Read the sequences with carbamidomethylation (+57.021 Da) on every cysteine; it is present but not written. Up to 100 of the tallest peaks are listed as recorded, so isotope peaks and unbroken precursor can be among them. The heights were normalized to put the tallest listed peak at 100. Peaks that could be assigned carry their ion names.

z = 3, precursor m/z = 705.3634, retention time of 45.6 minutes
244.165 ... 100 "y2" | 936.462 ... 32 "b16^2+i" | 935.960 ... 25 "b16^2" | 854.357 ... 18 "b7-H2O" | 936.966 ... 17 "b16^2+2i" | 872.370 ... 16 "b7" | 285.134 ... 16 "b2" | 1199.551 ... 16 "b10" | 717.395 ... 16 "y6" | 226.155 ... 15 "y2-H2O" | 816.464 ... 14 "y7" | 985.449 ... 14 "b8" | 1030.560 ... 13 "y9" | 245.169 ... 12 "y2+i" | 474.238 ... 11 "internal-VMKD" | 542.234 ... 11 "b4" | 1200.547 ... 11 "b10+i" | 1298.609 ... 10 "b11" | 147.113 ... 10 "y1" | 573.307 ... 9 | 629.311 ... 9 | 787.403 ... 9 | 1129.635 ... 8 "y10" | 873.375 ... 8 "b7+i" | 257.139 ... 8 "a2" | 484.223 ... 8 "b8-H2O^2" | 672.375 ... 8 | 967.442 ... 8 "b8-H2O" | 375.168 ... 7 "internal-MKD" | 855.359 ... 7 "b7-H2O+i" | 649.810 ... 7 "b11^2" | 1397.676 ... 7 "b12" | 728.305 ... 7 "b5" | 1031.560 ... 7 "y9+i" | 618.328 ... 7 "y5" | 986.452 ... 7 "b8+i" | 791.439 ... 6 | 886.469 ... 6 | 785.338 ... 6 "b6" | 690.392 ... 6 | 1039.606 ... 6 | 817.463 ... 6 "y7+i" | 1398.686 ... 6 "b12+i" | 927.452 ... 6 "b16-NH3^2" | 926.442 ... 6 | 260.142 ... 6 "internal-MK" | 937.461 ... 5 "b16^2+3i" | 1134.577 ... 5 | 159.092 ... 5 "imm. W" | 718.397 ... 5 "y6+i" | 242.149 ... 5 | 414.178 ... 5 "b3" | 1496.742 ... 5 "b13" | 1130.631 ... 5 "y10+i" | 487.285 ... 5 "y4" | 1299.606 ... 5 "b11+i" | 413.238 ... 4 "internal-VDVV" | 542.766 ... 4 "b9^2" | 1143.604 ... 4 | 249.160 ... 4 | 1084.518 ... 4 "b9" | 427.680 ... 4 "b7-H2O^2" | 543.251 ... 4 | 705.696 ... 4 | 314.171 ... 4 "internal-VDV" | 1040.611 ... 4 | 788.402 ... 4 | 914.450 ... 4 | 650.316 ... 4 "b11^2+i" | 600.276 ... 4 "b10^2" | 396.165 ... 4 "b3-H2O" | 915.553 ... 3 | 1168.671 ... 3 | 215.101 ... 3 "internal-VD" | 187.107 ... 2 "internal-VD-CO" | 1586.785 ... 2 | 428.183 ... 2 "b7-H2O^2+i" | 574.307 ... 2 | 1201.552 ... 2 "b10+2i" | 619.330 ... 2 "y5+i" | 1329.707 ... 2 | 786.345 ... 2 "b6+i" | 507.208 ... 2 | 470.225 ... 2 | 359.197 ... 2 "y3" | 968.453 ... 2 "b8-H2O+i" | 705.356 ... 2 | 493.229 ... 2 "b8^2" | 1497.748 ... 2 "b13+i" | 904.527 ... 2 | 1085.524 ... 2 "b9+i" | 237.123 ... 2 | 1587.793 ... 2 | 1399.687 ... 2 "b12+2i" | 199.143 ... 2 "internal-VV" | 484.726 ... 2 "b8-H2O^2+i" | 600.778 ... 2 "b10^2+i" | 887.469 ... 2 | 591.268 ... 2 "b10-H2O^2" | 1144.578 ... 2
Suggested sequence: HFEQWGSIVDVVVMKDPK (secure)
Modified residues: none
Chemical formula: C97H148N24O27S
Theoretical neutral mass: 2113.0666 Da
Precursor mass error: +0.8 ppm
Share of listed intensity explained: 82%
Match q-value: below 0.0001
Taxon: Nezara viridula
Precursor neutral mass: 2113.068 Da

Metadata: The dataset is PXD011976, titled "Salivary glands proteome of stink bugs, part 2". The specimen is from Nezara viridula. Conditions of this sample: material: salivary glands; sex and stage: mature female; extract: soluble protein extract, trypsin digest. Digestion enzyme: trypsin. The measurements were made on Q Exactive Plus.